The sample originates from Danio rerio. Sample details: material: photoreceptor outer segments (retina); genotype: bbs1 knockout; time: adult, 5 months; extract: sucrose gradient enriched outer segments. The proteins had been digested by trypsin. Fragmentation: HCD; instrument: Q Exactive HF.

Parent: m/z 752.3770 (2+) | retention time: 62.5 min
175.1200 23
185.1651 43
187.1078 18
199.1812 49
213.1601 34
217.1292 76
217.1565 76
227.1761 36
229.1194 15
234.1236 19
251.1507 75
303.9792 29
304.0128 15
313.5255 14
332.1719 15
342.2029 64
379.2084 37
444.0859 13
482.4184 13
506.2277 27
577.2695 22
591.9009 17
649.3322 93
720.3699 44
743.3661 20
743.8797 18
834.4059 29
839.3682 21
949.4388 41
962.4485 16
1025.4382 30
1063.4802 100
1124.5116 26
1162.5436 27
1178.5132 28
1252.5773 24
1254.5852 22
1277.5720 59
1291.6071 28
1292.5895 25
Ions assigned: {"y1": 175.1200, "y5": 649.3322, "y6": 720.3699, "y7": 834.4059, "y8": 949.4388, "y9": 1063.4802, "y10": 1162.5436, "y11": 1277.5720, "b2": 227.1761, "b3": 342.2029, "a2": 199.1812, "prec-H2O++": 743.3661, "int. LD": 229.1194}
Top candidate: LLDVNDNAPEFTR
Certainty: 0.99
Modifications: none
Theoretical neutral mass: 1502.7365 Da
Precursor error: +1.9 ppm
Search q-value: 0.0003
Protein match: Cadherin-2 (cdh2, Q90275)
Organism: Danio rerio
Observed mass: 1502.739 Da
Order not fixed by the main ion series: P9-T12